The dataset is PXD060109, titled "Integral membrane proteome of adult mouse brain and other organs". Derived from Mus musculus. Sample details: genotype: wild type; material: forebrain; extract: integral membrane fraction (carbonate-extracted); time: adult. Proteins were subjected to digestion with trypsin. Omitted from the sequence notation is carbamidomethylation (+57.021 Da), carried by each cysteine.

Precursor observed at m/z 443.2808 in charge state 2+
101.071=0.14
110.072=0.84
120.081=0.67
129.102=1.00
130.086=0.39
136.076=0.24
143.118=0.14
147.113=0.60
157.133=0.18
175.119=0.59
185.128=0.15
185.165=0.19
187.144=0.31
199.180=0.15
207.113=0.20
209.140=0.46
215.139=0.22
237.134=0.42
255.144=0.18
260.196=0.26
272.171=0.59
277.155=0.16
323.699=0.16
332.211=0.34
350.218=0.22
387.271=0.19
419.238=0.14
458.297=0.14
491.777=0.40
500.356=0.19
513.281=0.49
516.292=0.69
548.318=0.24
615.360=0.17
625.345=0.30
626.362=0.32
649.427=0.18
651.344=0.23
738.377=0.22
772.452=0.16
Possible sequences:
* HVIYILK: secure
Theoretical neutral mass: 884.5484 Da | Cleavages seen: 5 of 6 | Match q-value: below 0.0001 | From protein: Alpha-tubulin N-acetyltransferase 1 (Atat1, Q8K341) | Residues: 75-81 | Protein's organism: Mus musculus | Precursor neutral mass: 884.547 Da | Order taken from the database: H1-V2
Labelled peaks: y(1) +K at 147.113; y(2) +L at 260.196; y(5) +IYI at 649.427; b(2) +HV at 237.134; b(3) +I at 350.218; b(4) +Y at 513.281; b(5) +I at 626.362; y(1)-18 at 129.102; y(1)-17 at 130.086; b(3)-18 at 332.211; a(2) at 209.140; imm H at 110.072; imm Y at 136.076